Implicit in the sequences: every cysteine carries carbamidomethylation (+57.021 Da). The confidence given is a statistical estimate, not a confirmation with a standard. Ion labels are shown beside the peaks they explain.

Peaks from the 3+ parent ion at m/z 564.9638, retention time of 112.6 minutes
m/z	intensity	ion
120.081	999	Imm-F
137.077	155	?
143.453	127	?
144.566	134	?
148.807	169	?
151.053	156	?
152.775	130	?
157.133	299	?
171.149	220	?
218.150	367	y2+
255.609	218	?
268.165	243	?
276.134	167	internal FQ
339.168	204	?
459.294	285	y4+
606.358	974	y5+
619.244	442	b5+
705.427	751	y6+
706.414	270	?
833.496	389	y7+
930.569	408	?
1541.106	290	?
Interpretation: NDFQNLQQVFLQAK (90%)
Chemical formula: C76H117N21O23; Monoisotopic mass: 1691.8631 Da; Mass error: +3.8 ppm; Bonds covered: 6 of 13; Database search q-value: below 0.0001; Source protein: Collectin-12 (Colec12, Q8K4Q8); Protein positions: 239-252; Taxon: Mus musculus; Precursor neutral mass: 1691.870 Da; Order taken from the database: N1-N5, L6-Q7, L11-Q12, A13-K14

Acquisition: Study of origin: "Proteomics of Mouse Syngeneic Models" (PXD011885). The origin of the sample is Mus musculus. Conditions of this sample: strain: LLCsr; tumor type: lung cancer; extract: membrane-enriched fraction. Proteolytic enzyme: trypsin. Fragmentation by HCD; spectra measured on Q Exactive.